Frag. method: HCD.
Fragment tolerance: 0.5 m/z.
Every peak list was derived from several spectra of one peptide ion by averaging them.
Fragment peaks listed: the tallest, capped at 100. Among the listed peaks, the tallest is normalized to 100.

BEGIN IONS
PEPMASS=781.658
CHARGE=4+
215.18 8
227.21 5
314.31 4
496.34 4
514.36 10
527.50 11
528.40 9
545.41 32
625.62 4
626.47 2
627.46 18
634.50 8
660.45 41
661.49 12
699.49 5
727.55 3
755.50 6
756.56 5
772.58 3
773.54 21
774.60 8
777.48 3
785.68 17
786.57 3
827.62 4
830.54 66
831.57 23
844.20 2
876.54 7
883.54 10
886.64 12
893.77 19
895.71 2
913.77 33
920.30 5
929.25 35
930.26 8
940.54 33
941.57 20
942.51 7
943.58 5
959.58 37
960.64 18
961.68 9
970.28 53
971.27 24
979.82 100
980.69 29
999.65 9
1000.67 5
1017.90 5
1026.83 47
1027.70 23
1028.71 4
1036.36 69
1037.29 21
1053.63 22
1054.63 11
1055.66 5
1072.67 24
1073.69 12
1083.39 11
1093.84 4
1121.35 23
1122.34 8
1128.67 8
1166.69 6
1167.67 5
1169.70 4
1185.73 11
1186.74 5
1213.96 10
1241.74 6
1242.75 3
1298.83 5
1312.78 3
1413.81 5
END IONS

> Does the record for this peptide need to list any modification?
Yes, list oxidation on M5.

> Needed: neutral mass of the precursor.
It comes to 3122.603 Da, via (m/z − 1.00728) × 4.

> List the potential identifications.
AHASM[+15.9949]LAGQGLITATDRDIILEGLDQIER [secure]

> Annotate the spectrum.
| m/z | ion |
|---|---|
| 545.41 | y4 |
| 660.45 | y5 |
| 773.54 | y6 |
| 830.54 | y7 |
| 959.58 | y8 |
| 1072.67 | y9 |
| 1185.73 | y10 |
| 1298.83 | y11 |
| 1413.81 | y12 |
| 785.68 | y13 2+ |
| 893.77 | y15 2+ |
| 929.25 | y16 2+ |
| 979.82 | y17 2+ |
| 1036.36 | y18 2+ |
| 1121.35 | y20 2+ |
| 1213.96 | y22 2+ |
| 514.36 | b5 |
| 627.46 | b6 |
| 314.31 | b6 2+ |
| 883.54 | b9 |
| 940.54 | b10 |
| 1053.63 | b11 |
| 527.50 | b11 2+ |
| 1166.69 | b12 |
| 634.50 | b13 2+ |
| 913.77 | b18 2+ |
| 970.28 | b19 2+ |
| 1026.83 | b20 2+ |
| 1083.39 | b21 2+ |
| 496.34 | b5-H2O |
| 661.49 | y5 13C |
| 774.60 | y6 13C |
| 831.57 | y7 13C |
| 960.64 | y8 13C |
| 1073.69 | y9 13C |
| 1167.67 | b12 13C |
| 1186.74 | y10 13C |

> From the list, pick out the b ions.
b5, b6, b9, b10, b11, b12, b13, b18, b19, b20 and b21.

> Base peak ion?
Ion: y17 2+. m/z: 979.82. Corresponds to the last 17 residues (TATDRDIILEGLDQIER), charge 2+.